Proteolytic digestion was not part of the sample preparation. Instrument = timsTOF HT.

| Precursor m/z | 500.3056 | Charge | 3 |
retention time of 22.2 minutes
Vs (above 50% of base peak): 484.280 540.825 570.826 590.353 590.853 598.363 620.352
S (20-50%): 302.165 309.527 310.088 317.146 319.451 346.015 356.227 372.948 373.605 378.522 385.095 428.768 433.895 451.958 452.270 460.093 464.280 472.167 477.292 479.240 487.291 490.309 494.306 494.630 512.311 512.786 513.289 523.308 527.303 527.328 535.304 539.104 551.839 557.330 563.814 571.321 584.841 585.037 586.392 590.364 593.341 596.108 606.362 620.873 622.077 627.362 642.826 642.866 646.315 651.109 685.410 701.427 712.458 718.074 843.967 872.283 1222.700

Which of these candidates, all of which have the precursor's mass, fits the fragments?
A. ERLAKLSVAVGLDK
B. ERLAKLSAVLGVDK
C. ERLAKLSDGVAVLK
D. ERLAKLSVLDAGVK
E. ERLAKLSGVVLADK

Choice C (ERLAKLSDGVAVLK). Counting the matched b and y ions gives 3 for A, 3 for B, 7 for C, 4 for D and 4 for E.

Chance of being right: 0.99
Explained peaks: 356.227 -> b6²⁺ | 452.270 -> b4-H2O | 494.306 -> prec-H2O³⁺ | 494.630 -> prec-NH3³⁺ | 535.304 -> b10²⁺ | 570.826 -> b11²⁺ | 586.392 -> y6 | 598.363 -> b5 | 620.352 -> b12²⁺ | 701.427 -> y7 | 1222.700 -> b12-NH3